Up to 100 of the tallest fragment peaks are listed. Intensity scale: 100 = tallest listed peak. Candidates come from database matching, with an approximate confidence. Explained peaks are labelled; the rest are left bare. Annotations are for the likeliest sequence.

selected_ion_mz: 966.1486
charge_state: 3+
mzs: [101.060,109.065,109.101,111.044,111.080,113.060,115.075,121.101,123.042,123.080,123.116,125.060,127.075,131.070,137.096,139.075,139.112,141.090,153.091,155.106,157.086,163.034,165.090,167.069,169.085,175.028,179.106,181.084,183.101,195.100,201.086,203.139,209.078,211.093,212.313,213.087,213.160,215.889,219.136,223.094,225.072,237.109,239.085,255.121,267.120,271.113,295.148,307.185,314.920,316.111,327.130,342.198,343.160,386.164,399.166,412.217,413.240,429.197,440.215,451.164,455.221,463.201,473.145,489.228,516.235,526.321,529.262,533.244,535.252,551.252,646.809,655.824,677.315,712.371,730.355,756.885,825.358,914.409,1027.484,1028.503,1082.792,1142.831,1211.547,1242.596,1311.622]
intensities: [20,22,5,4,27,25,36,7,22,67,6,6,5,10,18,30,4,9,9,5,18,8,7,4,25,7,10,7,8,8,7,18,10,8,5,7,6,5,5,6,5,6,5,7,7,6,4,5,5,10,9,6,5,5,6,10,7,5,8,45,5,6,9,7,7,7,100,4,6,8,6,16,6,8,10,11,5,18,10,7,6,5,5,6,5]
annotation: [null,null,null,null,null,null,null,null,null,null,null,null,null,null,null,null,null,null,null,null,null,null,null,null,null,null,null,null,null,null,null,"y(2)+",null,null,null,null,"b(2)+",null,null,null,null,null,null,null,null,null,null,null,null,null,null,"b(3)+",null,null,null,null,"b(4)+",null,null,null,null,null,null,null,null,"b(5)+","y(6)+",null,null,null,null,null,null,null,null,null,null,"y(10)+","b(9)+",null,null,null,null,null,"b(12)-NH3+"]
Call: LVEALEENELTSLAEDLLGQAEPDGGLA
Probability correct: 90%
PTMs: none
Chemical formula: C124H202N30O49
Precursor mass error: +0.1 ppm
Order not fixed by the main ion series: L1-V2, E6-E9, L10-L18, G19-E22, P23-G26, L27-A28

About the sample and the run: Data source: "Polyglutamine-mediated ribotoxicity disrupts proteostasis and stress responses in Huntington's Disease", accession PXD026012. The study covers Homo sapiens and Mus musculus. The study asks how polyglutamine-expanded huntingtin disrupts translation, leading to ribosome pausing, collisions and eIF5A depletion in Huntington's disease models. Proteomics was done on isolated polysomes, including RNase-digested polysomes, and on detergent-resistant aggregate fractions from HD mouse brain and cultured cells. Sample details: method: HCD, Orbitrap MS/MS peak list (MaxQuant). Proteolysis: trypsin. Peaks come from MaxQuant's processed lists, in which most multiply charged fragments are given as 1+.